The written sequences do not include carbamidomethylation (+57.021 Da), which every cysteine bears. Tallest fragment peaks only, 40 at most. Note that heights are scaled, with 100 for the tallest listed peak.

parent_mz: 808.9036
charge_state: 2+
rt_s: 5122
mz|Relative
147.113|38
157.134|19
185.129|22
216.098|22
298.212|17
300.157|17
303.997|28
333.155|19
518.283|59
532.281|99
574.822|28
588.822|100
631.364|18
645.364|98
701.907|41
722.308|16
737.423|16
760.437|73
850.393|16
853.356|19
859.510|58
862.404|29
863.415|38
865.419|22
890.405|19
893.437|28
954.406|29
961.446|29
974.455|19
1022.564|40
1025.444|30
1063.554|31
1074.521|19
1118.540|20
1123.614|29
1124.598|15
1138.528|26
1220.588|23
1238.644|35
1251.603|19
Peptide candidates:
1. GGTYDTYVGSGWLIK (firm, 99%)
Monoisotopic mass: 1615.7882 Da; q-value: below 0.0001; From protein: Peptidyl-prolyl cis-trans isomerase FKBP10 (FKBP10, Q2HJ89); Protein positions: 199-213; Measured neutral mass: 1615.793 Da; Order not shown by the fragments: G1-T3, G9-I14
Ion assignments: y1 at 147.113, b3 at 216.098, y7 at 760.437, y8 at 859.510, y9 at 1022.564, y10 at 1123.614, y11 at 1238.644
Likely interfering peptide: LADLIERDHLLLATMEAM(+15.99)NGGK [z=3] - b2 at 185.129, b3 at 300.157, y8 at 853.356, y9 at 954.406, y10 at 1025.444, b9 at 1063.554, y11 at 1138.528, y12 at 1251.603

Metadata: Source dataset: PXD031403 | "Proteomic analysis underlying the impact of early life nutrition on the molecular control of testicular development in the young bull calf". The sample originates from Bos taurus. Recorded for this sample: material: testes parenchyma. Digestion was done with trypsin. How were the spectra acquired? On Q Exactive, using HCD.